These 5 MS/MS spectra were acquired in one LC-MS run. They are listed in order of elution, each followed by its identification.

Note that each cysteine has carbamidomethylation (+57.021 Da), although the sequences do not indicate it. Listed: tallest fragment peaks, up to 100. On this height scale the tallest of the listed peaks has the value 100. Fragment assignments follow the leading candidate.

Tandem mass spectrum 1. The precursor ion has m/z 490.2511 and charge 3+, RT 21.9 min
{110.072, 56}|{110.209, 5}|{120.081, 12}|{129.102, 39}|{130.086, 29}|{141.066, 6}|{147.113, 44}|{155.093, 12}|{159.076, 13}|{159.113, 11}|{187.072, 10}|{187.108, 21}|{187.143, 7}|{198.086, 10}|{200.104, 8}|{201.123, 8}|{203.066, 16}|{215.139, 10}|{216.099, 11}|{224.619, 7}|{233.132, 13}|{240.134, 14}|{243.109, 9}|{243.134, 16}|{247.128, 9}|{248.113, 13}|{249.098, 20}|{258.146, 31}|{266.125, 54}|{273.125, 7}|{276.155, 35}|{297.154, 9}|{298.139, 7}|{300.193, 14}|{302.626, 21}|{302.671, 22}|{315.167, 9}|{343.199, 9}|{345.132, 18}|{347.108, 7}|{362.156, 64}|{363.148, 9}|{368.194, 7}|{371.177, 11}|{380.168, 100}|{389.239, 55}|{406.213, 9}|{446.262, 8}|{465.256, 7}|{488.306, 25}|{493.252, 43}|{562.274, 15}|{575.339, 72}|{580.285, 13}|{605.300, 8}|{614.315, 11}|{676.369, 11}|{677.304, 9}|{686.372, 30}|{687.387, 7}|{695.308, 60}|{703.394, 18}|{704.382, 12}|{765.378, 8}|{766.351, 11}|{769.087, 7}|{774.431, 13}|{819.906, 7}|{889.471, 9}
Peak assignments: 147.113 is y1 +K, 276.155 is y2 +E, 389.239 is y3 +L, 488.306 is y4 +V, 575.339 is y5 +S, 703.394 is y6 +Q, 774.431 is y7 +A, 889.471 is y8 +D, 266.125 is b2 +HQ, 380.168 is b3 +N, 493.252 is b4 +L, 247.128 is b4(2+), 580.285 is b5 +S, 695.308 is b6 +D, 766.351 is b7 +A, 129.102 is y1-H2O, 130.086 is y1-NH3, 258.146 is y2-H2O, 686.372 is y6-NH3, 343.199 is y6-H2O(2+), 248.113 is b2-H2O, 249.098 is b2-NH3, 362.156 is b3-H2O, 562.274 is b5-H2O, 677.304 is b6-H2O, 465.256 is a4, 159.076 is int. DA-CO, 159.113 is int. SV-CO, 187.072 is int. DA, 187.108 is int. SV, 198.086 is int. QS-H2O, 200.104 is int. AQ, 201.123 is int. LS, 203.066 is int. SD, 215.139 is int. LE-CO, 216.099 is int. QS, 243.109 is int. QN, 243.134 is int. LE, 297.154 is int. NLS-H2O, 300.193 is int. SVL, 315.167 is int. NLS, 110.072 is imm(H)
Leading candidate: HQNLSDAQSVLEK (confidence 99%)
Molecular formula: C61H101N19O23
Cleavages seen: 11 of 12
Residues whose order the peaks leave open: H1-Q2

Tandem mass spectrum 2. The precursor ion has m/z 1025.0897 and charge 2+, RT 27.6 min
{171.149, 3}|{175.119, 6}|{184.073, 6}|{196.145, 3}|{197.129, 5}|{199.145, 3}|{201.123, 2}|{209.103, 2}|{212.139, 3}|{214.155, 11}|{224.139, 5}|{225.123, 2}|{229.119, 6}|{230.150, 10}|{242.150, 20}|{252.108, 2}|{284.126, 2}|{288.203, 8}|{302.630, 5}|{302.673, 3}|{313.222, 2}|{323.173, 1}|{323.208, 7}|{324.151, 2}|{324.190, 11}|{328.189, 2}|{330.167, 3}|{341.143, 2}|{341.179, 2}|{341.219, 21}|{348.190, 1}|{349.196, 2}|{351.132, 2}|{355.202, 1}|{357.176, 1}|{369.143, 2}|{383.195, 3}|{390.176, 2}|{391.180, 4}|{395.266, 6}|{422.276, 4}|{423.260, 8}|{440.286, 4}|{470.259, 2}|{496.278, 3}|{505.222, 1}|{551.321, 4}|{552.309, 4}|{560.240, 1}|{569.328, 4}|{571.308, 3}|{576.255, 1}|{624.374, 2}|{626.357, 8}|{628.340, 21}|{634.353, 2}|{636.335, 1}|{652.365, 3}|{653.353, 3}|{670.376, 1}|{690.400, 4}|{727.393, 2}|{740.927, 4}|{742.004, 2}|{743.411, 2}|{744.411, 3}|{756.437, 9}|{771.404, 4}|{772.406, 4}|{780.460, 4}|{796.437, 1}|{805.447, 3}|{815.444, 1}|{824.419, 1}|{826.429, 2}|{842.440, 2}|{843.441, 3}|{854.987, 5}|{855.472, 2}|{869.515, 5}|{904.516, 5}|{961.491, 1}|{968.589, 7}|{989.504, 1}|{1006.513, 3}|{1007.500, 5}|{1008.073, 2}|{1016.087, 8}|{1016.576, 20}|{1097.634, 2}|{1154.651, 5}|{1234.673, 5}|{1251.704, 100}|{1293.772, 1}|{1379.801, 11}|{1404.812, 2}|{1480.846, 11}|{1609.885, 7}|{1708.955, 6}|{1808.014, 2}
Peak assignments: 175.119 is y1 +R, 288.203 is y2 +L, 628.340 is y5 +PNE, 756.437 is y6 +K, 869.515 is y7 +I, 968.589 is y8 +V, 1097.634 is y9 +E, 1154.651 is y10 +G, 1251.704 is y11 +P, 626.357 is y11(2+), 1379.801 is y12 +K, 690.400 is y12(2+), 1480.846 is y13 +T, 740.927 is y13(2+), 1609.885 is y14 +E, 805.447 is y14(2+), 1708.955 is y15 +V, 854.987 is y15(2+), 1808.014 is y16 +V, 904.516 is y16(2+), 242.150 is b2 +QL, 341.219 is b3 +V, 440.286 is b4 +V, 569.328 is b5 +E, 670.376 is b6 +T, 1234.673 is y11-NH3, 796.437 is y14-H2O(2+), 224.139 is b2-H2O, 225.123 is b2-NH3, 323.208 is b3-H2O, 324.190 is b3-NH3, 422.276 is b4-H2O, 423.260 is b4-NH3, 551.321 is b5-H2O, 652.365 is b6-H2O, 653.353 is b6-NH3, 780.460 is b7-H2O, 1404.812 is b13-NH3, 214.155 is a2, 313.222 is a3, 1016.087 is precursor-H2O(2+), 1016.576 is precursor-NH3(2+), 171.149 is int. VV-CO, 199.145 is int. VV, 201.123 is int. VE-CO, 212.139 is int. TK-H2O, 229.119 is int. VE, 230.150 is int. TK, 284.126 is int. PGE, 328.189 is int. VVE, 330.167 is int. VET, 341.143 is int. PNE, 357.176 is int. NEL, 383.195 is int. PGEV, 496.278 is int. PGEVI, 624.374 is int. PGEVIK
Leading candidate: QLVVETKPGEVIKPNELR (confidence 99%)
Molecular formula: C91H157N25O28
Cleavages seen: 14 of 17
Residues whose order the peaks leave open: Q1-L2, P14-E16

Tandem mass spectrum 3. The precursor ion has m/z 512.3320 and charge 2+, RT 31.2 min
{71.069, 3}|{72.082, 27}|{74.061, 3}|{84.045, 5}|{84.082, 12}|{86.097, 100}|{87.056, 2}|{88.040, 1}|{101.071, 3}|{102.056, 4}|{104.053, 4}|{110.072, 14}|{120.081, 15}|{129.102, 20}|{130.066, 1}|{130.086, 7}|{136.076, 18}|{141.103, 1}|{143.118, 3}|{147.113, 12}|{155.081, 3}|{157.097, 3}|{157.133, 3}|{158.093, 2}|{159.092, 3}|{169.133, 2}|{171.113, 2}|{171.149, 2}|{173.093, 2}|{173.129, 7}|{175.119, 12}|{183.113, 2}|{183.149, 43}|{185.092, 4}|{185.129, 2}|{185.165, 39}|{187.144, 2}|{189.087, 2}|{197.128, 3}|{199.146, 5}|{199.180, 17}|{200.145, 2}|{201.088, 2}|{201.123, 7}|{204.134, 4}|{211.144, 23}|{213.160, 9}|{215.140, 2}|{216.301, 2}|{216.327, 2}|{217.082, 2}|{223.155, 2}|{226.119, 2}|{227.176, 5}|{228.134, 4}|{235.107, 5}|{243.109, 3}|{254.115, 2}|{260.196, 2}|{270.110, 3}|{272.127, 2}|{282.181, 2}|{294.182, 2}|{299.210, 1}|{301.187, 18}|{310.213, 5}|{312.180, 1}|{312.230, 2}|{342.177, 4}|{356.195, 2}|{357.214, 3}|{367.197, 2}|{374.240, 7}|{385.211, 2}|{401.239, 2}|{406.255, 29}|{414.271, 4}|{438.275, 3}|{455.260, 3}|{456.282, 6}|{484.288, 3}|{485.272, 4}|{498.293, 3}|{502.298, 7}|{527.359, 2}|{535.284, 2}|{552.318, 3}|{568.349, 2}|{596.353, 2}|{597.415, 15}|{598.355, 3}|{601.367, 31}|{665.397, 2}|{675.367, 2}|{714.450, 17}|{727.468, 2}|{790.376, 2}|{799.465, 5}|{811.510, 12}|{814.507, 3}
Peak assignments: 147.113 is y1 +K, 260.196 is y2 +L, 374.240 is y3 +N, 502.298 is y4 +Q, 601.367 is y5 +V, 301.187 is y5(2+), 714.450 is y6 +L, 811.510 is y7 +P, 406.255 is y7(2+), 213.160 is b2 +LV, 310.213 is b3 +P, 129.102 is y1-H2O, 130.086 is y1-NH3, 357.214 is y3-NH3, 484.288 is y4-H2O, 485.272 is y4-NH3, 185.165 is a2, 169.133 is int. VP-CO, 183.149 is int. PL-CO, 197.128 is int. VP, 211.144 is int. PL, 228.134 is int. VQ, 243.109 is int. QN, 342.177 is int. VQN, 356.195 is int. QNL, 455.260 is int. LVQN, 552.318 is int. PLVQN, 665.397 is int. PLVQNL, 72.082 is imm(V), 84.045 is imm(Q-NH3), 84.082 is imm(K-NH3), 86.097 is imm(L/I), 87.056 is imm(N), 101.071 is imm(Q)
Leading candidate: LVPLVQNLK (confidence 99%)
Molecular formula: C48H86N12O12
Cleavages seen: 7 of 8
Residues whose order the peaks leave open: L1-V2

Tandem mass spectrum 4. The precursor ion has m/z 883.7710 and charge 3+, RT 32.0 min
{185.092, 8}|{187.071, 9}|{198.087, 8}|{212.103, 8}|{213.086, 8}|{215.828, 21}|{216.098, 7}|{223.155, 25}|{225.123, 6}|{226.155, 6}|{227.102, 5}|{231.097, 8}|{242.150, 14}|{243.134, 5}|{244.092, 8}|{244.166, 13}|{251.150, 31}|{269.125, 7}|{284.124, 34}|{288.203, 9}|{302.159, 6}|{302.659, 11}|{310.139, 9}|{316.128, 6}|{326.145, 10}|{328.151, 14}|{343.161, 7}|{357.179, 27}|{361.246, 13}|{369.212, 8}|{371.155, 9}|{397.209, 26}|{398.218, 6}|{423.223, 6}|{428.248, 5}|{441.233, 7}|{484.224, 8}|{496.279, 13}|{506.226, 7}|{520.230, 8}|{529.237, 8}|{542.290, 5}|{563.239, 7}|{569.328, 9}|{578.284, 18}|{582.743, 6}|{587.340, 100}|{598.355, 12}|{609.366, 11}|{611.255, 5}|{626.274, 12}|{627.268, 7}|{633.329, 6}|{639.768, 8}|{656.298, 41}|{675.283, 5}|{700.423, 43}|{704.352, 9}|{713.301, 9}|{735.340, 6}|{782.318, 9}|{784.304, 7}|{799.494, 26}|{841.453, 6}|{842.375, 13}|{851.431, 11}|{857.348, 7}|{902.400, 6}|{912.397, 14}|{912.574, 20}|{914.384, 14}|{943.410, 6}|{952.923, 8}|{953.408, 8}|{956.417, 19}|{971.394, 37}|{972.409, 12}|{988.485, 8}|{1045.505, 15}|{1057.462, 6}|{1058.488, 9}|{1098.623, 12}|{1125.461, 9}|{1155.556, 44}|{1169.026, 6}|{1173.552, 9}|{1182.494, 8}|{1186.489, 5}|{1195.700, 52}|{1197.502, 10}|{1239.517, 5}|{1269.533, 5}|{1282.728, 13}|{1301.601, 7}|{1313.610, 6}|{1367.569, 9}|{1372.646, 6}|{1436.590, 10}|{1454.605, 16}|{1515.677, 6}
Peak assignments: 361.246 is y3 +TIK, 587.340 is y5 +PE, 700.423 is y6 +L, 799.494 is y7 +V, 912.574 is y8 +L, 1098.623 is y10 +GE, 1195.700 is y11 +P, 598.355 is y11(2+), 1282.728 is y12 +S, 251.150 is b2 +HL, 626.274 is b5 +CTN, 713.301 is b6 +S, 857.348 is b8 +SG, 914.384 is b9 +G, 971.394 is b10 +G, 1125.461 is b12 +PG, 563.239 is b12(2+), 1182.494 is b13 +G, 1239.517 is b14 +G, 1367.569 is b16 +GA, 1454.605 is b17 +S, 569.328 is y5-H2O, 782.318 is b7-H2O, 582.743 is b13-H2O(2+), 611.255 is b14-H2O(2+), 639.768 is b15-H2O(2+), 675.283 is b16-H2O(2+), 1436.590 is b17-H2O, 223.155 is a2, 943.410 is a10, 185.092 is int. SP, 187.071 is int. GE, 198.087 is int. TN-H2O, 212.103 is int. GGP, 213.086 is int. ET-H2O, 216.098 is int. TN, 225.123 is int. EL-H2O, 227.102 is int. PE, 231.097 is int. ET, 243.134 is int. EL, 269.125 is int. GGGP, 284.124 is int. PGE, 310.139 is int. PET-H2O, 326.145 is int. PGGGG, 328.151 is int. PET, 371.155 is int. SPGE, 397.209 is int. PGEL, 441.233 is int. LPET, 496.279 is int. PGELV
Leading candidate: HLCTNSSGGGPGGGGASPGELVLPETIK (confidence 99%)
Molecular formula: C111H181N33O40S
Cleavages seen: 17 of 27
Residues whose order the peaks leave open: H1-L2, C3-N5, S7-G8, P11-G12, G15-A16, G19-E20, P24-E25, T26-K28

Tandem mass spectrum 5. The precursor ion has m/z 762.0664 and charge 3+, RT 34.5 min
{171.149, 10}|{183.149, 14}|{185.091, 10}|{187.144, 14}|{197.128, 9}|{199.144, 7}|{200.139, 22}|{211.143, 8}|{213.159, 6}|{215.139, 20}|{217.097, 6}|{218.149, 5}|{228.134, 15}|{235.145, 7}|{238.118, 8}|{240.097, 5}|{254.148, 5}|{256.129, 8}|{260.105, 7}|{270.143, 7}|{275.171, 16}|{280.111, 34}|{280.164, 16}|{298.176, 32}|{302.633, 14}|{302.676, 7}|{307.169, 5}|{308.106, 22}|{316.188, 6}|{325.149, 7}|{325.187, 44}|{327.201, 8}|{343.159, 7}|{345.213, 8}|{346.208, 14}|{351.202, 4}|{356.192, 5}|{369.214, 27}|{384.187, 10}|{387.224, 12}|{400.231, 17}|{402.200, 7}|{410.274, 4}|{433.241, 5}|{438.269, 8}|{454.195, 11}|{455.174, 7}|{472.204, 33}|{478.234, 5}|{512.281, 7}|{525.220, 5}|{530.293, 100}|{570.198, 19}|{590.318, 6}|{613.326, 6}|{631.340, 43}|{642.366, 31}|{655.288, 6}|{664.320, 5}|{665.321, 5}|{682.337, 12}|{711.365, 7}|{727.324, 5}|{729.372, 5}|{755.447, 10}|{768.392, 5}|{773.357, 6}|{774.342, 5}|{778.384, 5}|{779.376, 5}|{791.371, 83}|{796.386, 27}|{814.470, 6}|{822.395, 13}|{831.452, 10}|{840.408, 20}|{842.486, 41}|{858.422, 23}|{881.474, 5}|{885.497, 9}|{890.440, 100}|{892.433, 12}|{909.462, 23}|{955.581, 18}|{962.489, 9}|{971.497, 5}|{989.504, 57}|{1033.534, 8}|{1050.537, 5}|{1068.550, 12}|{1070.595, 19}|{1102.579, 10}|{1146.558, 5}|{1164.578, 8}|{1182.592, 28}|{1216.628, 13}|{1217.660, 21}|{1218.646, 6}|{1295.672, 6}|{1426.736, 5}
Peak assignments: 218.149 is y2 +AK, 275.171 is y3 +G, 346.208 is y4 +A, 433.241 is y5 +S, 530.293 is y6 +P, 631.340 is y7 +T, 791.371 is y8 +C, 890.440 is y9 +V, 989.504 is y10 +V, 1102.579 is y11 +I, 1216.628 is y12 +N, 215.139 is b2 +LT, 316.188 is b3 +T, 387.224 is b4 +A, 729.372 is b8, 858.422 is b9 +E, 1068.550 is b11 +PI, 1182.592 is b12 +N, 1295.672 is b13 +I, 200.139 is y2-H2O, 512.281 is y6-H2O, 613.326 is y7-H2O, 307.169 is y7-H2O(2+), 773.357 is y8-H2O, 774.342 is y8-NH3, 971.497 is y10-H2O, 892.433 is y18-NH3(2+), 197.128 is b2-H2O, 298.176 is b3-H2O, 369.214 is b4-H2O, 711.365 is b8-H2O, 840.408 is b9-H2O, 1050.537 is b11-H2O, 1164.578 is b12-H2O, 187.144 is a2, 171.149 is int. VV-CO, 183.149 is int. PI-CO, 185.091 is int. PS, 199.144 is int. VV, 211.143 is int. PI, 213.159 is int. IV, 228.134 is int. IN, 238.118 is int. APS-H2O, 256.129 is int. APS, 260.105 is int. VC, 270.143 is int. TAP, 325.187 is int. PIN, 327.201 is int. NIV, 343.159 is int. PSGT, 384.187 is int. PSAGA, 438.269 is int. PINI, 472.204 is int. PSGTE
Leading candidate: LTTAPSGTEPINIVVCTPSAGAK (confidence 99%)
Molecular formula: C98H166N26O34S
Cleavages seen: 16 of 22
Residues whose order the peaks leave open: L1-T2, P5-T8, P10-I11, A22-K23

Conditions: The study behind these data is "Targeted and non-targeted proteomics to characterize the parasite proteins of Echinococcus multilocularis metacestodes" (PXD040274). The sample material stems from Echinococcus multilocularis. Conditions of this sample: material: metacestode vesicle tissue; method: nanoLC C18, Q Exactive, data-dependent label-free. The digest was prepared with trypsin. Precursors were fragmented using HCD.